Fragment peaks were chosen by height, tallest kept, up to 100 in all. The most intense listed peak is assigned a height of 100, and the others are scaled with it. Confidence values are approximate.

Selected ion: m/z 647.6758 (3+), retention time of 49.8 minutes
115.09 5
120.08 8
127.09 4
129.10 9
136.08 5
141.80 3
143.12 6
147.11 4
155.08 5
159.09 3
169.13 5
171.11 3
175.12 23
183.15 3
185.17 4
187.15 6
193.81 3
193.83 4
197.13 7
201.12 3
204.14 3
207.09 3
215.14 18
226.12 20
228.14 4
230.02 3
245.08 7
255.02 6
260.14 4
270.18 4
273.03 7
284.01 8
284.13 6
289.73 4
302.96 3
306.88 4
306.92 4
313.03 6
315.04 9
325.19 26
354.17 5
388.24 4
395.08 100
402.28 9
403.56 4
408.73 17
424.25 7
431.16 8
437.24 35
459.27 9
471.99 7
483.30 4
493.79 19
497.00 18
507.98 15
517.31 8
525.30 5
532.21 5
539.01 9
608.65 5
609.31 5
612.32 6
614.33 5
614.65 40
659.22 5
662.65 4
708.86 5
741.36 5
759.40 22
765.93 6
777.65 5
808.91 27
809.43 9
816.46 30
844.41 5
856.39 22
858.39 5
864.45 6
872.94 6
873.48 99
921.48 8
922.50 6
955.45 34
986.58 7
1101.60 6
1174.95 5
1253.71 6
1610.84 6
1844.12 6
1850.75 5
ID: VPQVTWEDIGGLEDVKR (99%)
PTMs: none
Calculated monoisotopic mass: 1940.0003 Da
Error: +2.7 ppm
Share of listed intensity explained: 54%
Bonds covered: 12 of 16
Protein: Transitional endoplasmic reticulum ATPase (VCP, P55072)
Protein's organism: Homo sapiens
Precursor neutral mass: 1940.006 Da
Stretches of unproven order: W6-E7, G11-E13, V15-K16
Identified fragments: internal IG-CO at 143.12; imm. W at 159.09; a2 at 169.13; internal IG at 171.11; y1 at 175.12; b2 at 197.13; internal VT at 201.12; internal PQ at 226.12; internal QV at 228.14; internal ED at 245.08; b3 at 325.19; y3 at 402.28; y7^2 at 408.73; b4 at 424.25; internal WED at 431.16; y8^2 at 437.24; y9^2 at 493.79; y4 at 517.31; b5 at 525.30; internal TWED at 532.21; internal PQVTW at 612.32; y16^3 at 614.65; y12^2 at 708.86; internal PQVTWE at 741.36; y13^2 at 759.40; y14^2 at 808.91; y7 at 816.46; y15^2 at 872.94; y8 at 873.48; y16^2 at 921.48; b8 at 955.45; y9 at 986.58; y10 at 1101.60

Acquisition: The sample was prepared from Homo sapiens. The spectra were recorded with HCD fragmentation.